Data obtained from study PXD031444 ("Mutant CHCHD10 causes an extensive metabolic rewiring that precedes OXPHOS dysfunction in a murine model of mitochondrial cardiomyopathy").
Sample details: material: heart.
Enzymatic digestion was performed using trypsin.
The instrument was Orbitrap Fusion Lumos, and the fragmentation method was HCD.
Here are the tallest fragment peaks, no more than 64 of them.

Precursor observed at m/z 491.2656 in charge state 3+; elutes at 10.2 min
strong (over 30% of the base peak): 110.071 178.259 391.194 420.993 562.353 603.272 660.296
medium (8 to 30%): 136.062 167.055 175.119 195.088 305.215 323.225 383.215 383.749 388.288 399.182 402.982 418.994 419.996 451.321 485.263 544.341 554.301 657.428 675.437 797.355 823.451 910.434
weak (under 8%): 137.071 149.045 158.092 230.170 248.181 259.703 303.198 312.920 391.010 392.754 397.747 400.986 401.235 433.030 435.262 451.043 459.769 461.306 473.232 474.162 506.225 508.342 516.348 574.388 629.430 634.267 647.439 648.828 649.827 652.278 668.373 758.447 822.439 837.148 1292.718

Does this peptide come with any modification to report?
Yes, it bears a TMTpro tag on K2.

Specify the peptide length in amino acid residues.
The peptide has 10 residues.

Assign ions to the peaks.
175.12 y1 +R
391.19 y3 +SE
506.23 y4 +D
603.27 y5 +P
660.30 y6 +G
797.36 y7 +H
399.18 y7++
910.43 y8 +L
562.35 b2 +EK(+304.21)
675.44 b3 +L
435.26 b5++ +HG
158.09 y1-NH3
544.34 b2-H2O
657.43 b3-H2O
397.75 b4-H2O++
647.44 a3
485.26 p-H2O+++
195.09 int(HG)
110.07 imm(H)
305.22 whole tag

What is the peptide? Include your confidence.
EK(+304.21)LHGPDSER (confidence 99%)